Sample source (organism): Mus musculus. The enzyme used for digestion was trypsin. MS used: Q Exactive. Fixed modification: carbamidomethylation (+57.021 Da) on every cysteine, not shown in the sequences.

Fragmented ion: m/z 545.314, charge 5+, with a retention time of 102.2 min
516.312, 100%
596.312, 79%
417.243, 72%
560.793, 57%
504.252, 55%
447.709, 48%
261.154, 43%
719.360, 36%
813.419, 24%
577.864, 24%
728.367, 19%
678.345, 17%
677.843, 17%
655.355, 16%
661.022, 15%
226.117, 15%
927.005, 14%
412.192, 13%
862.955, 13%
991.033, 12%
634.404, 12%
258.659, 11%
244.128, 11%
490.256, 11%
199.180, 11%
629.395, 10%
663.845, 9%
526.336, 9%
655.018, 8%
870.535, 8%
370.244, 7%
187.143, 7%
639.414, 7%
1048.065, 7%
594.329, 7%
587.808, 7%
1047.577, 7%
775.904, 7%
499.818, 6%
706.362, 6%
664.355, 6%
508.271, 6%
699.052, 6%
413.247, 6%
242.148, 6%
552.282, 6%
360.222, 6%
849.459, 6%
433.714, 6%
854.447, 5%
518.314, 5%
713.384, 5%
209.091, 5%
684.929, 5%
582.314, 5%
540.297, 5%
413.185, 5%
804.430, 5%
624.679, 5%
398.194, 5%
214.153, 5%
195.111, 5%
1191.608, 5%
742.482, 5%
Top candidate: NGQTREHALLAYTLGVKQLIVGVNK
Match confidence: confident, 99%
Formula: C121H204N36O35
Share of listed intensity explained: 80%
Precursor neutral mass: 2721.534 Da
Assigned peaks: y2 (261.154) | y3 (360.222) | y4 (417.243) | y5 (516.312) | y5^2 (258.659) | y6 (629.395) | y7 (742.482) | y8 (870.535) | y9^2 (499.818) | y11^2 (577.864) | y12^2 (634.404) | y13^2 (684.929) | b7^2 (412.192) | b8^2 (447.709) | b9^2 (504.252) | b10^2 (560.793) | b11 (1191.608) | b11^2 (596.312) | b12^2 (677.843) | b13^2 (728.367) | b15^2 (813.419) | b16^2 (862.955) | b17^2 (927.005) | b18^2 (991.033) | b18^3 (661.022) | b19^2 (1047.577) | y2-NH3 (244.128) | b10-NH3^2 (552.282) | b13-H2O^2 (719.360) | b14-H2O^2 (775.904) | b16-NH3^2 (854.447) | internal QL-CO (214.153) | internal QL (242.148) | internal KQL (370.244) | internal GVKQ (413.247) | b12^2 M+1 (678.345)